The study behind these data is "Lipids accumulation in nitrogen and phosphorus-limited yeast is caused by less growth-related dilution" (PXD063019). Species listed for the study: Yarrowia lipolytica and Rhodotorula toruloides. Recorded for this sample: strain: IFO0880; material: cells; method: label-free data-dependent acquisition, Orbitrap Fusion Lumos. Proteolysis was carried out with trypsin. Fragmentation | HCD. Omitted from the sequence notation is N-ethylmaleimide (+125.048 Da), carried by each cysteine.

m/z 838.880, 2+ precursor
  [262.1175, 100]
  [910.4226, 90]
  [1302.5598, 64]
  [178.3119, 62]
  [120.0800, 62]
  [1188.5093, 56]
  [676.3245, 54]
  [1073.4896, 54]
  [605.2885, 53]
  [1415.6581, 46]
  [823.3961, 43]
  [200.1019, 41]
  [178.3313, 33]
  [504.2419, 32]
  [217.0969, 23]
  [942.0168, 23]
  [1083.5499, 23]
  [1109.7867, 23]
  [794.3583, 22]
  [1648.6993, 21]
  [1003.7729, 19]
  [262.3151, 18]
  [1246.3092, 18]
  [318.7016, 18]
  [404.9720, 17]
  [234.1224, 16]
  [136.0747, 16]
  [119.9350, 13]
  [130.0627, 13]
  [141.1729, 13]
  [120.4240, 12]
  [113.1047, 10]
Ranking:
1. FNLNDYSFATGQDGK, near certain
Formula: C74H105N19O26 | Explained intensity: 62% | Backbone bonds with an ion: 9 of 14 | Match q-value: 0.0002 | Measured neutral mass: 1675.745 Da
Explained peaks:
| m/z | ion |
|---|---|
| 262.12 | b2 |
| 910.42 | y9 |
| 1302.56 | y12 |
| 120.08 | F immonium |
| 1188.51 | y11 |
| 676.32 | y7 |
| 1073.49 | y10 |
| 605.29 | y6 |
| 1415.66 | y13 |
| 823.40 | y8 |
| 504.24 | y5 |
| 234.12 | a2 |
| 136.07 | Y immonium |